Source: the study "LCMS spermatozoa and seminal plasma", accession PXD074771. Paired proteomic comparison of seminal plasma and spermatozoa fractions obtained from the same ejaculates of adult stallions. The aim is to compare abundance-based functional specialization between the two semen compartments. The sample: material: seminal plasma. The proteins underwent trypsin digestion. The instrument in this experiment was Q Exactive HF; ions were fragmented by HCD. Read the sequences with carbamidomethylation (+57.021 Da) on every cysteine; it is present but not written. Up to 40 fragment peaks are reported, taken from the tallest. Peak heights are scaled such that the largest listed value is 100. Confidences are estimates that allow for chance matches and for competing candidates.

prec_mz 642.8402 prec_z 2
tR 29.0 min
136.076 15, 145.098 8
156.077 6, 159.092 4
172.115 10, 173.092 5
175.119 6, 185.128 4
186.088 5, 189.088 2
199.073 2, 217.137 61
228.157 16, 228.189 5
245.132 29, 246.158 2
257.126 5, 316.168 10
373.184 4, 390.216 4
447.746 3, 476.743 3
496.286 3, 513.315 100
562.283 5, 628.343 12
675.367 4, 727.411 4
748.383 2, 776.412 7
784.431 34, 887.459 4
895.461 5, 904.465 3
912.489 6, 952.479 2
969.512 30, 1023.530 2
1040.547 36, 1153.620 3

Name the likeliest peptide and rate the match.
1) MLAGQGVDPGLAR: 99%

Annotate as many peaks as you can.
y5: 513.315
a2: 217.137
y11: 1040.547
y8: 784.431
y10: 969.512
b2: 245.132
y6: 628.343
b3: 316.168
y1: 175.119
y9: 912.489
internal GQ: 186.088
internal AGQ: 257.126
y9-NH3: 895.461
y7: 727.411
internal LA: 185.128
y9-H2O 2+: 447.746
y10-NH3 2+: 476.743
y5-NH3: 496.286
y2: 246.158
y11-NH3: 1023.530
y10-NH3: 952.479

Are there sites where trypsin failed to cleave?
None.

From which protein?
Thymidine phosphorylase (TYMP, A0A9L0T2D6), residues 349 to 361.

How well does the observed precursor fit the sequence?
Since the calculated m/z is 642.8401, the error works out to +0.2 ppm.